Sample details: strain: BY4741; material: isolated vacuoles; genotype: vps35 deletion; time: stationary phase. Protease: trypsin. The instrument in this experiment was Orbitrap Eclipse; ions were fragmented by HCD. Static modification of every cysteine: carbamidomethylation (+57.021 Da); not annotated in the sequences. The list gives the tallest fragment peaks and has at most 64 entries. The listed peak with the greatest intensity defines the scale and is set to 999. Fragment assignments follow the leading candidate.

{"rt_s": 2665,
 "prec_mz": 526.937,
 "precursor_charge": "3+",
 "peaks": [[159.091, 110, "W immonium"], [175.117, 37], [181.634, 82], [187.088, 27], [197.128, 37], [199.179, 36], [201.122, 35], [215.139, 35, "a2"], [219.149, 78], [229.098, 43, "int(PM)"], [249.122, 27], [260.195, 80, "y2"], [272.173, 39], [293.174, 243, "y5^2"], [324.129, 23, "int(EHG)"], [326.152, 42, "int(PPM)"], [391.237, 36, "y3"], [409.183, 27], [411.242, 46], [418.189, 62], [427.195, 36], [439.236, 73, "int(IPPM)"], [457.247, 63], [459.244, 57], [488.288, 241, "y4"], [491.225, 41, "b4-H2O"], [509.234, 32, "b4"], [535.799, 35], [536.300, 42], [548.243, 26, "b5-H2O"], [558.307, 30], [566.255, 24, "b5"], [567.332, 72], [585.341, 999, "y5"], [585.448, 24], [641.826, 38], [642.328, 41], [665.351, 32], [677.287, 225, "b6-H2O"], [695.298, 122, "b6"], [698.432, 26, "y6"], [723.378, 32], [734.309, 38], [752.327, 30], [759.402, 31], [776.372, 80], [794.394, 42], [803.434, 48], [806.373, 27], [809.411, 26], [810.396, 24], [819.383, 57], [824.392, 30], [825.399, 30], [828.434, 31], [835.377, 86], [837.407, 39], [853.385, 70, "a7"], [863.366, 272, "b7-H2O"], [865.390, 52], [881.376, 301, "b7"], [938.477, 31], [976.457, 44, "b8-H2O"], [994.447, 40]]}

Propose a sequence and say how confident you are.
{"ELEHGEWIPPMIK": "99%"}